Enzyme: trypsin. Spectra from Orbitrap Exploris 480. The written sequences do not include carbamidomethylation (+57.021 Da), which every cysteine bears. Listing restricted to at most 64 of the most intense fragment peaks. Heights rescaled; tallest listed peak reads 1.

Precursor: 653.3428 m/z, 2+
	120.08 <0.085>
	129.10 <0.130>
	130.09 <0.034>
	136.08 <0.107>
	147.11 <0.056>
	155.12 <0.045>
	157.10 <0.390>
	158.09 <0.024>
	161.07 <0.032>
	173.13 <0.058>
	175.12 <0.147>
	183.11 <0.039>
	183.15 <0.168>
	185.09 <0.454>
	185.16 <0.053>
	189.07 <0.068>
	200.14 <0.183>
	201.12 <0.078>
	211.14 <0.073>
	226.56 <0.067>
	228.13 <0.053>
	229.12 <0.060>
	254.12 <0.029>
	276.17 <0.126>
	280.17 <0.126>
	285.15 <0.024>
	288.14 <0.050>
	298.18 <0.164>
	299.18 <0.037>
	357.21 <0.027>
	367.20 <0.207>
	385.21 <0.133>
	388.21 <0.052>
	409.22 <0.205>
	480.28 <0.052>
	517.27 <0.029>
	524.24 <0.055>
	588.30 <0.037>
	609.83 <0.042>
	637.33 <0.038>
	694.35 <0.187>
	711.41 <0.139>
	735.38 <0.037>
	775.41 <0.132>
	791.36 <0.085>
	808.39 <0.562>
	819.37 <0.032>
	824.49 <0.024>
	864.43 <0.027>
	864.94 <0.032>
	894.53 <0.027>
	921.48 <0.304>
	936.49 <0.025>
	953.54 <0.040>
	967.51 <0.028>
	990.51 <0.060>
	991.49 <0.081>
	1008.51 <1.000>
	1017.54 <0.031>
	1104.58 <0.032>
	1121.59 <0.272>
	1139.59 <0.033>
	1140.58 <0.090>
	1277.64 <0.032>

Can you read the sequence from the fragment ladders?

Taking the precursor at m/z 653.3428 with its charge of 2+, we get a neutral mass of 1304.671 Da.

y-ion ladder, read starting at the C-terminus, from H2O plus a proton (19.018):
y1 175.12: +156.10 = R
y3 409.22: +234.10 = a gap that could be A + Y, or F + S, or H + P
y4 524.24: +115.02 = D
y5 637.33: +113.09 = L/I
y6 694.35: +57.02 = G
y7 808.39: +114.04 = N
y8 921.48: +113.09 = L/I
y9 1008.51: +87.03 = S
y10 1121.59: +113.08 = L/I
From the last y ion up to MH+: 184.09 = a gap that could be P + S

The b series is read from the N-terminus and starts from a proton (1.007):
b2 185.09: +184.08 = a gap that could be P + S
b3 298.18: +113.09 = L/I
b4 385.21: +87.03 = S

These singly charged ions give only part of the sequence: [184.08 Da]LSLNGLD[234.10 Da]R. I and L are not distinguished.

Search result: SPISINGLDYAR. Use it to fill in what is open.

184.08: SP, 184.085 by calculation
234.10: YA, 234.100 by calculation
Whole peptide: calculated 1304.672 Da, measured 1304.671.

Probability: 0.99
Identified fragments: 136.08 immonium Y; 157.10 a2; 158.09 y1-NH3; 173.13 internal-IS-CO; 175.12 y1; 183.11 internal-IS-H2O; 183.15 internal-PI-CO; 185.09 b2; 200.14 internal-IN-CO; 201.12 internal-IS; 211.14 internal-PI; 228.13 internal-IN; 280.17 b3-H2O; 298.18 b3; 357.21 a4; 367.20 b4-H2O; 385.21 b4; 409.22 y3; 480.28 b5-H2O; 524.24 y4; 609.83 y11^2+; 637.33 y5; 694.35 y6; 791.36 y7-NH3; 808.39 y7; 921.48 y8; 990.51 y9-H2O; 991.49 y9-NH3; 1008.51 y9; 1104.58 y10-NH3; 1121.59 y10